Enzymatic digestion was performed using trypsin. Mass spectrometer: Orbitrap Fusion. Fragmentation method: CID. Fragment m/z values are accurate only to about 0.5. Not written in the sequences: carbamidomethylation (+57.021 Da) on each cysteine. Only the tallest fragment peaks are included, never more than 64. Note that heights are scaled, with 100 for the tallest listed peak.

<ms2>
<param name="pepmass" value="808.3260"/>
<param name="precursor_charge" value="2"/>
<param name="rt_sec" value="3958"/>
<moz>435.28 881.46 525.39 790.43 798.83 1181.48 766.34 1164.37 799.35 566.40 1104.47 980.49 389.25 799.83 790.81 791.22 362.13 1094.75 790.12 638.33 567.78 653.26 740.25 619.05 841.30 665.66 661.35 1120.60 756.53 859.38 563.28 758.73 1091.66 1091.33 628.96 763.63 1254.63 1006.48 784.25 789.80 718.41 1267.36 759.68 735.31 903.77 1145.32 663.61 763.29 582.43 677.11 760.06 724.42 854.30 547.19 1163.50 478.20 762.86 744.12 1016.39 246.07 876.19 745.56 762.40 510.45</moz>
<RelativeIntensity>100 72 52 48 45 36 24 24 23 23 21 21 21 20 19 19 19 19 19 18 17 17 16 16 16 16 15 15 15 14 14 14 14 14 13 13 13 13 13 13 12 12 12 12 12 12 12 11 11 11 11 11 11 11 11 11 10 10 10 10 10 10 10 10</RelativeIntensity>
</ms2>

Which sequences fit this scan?
M(+15.99)NSYNSYSSMPYR (fairly high)

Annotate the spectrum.
435.28 = y3, 566.40 = y4, 653.26 = y5, 740.25 = y6, 1104.47 = y9, 1267.36 = y10, 876.19 = b7, 1181.48 = b10, 859.38 = b7-17, 1163.50 = b10-18, 1164.37 = b10-17, 798.83 = p-18^2+